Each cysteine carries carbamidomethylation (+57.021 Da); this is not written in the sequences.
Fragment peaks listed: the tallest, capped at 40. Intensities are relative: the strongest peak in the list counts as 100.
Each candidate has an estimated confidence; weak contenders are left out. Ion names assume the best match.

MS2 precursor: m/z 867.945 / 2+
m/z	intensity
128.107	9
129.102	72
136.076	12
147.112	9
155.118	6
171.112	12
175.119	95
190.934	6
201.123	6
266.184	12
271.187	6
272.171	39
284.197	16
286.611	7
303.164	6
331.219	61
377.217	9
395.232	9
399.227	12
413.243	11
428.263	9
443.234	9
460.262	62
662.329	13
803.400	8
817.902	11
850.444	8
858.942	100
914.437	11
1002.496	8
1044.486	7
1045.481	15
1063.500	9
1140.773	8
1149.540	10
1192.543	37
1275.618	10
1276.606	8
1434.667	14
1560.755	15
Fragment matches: 175.119 = y1 | 331.219 = y2 | 460.262 = y3 | 803.400 = y6 | 284.197 = b2 | 413.243 = b3 | 1275.618 = b10 | 1560.755 = b12 | 443.234 = y3-NH3 | 914.437 = y7-NH3 | 1044.486 = y8-H2O | 1045.481 = y8-NH3 | 1192.543 = y9-NH3 | 1434.667 = y11-NH3 | 266.184 = b2-H2O | 395.232 = b3-H2O | 128.107 = a1 | 858.942 = precursor-H2O++
Best match: [Acetyl]-LKEIFMQVEDERR (very likely)
Intensity explained: 64% | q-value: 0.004 | Source protein: Myosin-10 (Myh10, Q61879) | Position in protein: 1851-1863 | Taxon: Mus musculus

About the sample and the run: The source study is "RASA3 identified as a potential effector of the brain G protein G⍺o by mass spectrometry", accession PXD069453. This sample is of Mus musculus origin. Sample details: material: whole brain lysate immunoprecipitate; treatment: control IgG IP; extract: gel plug in-gel tryptic digest. Proteins were cut into peptides with trypsin. Note that the data were acquired on Q Exactive Plus with HCD fragmentation.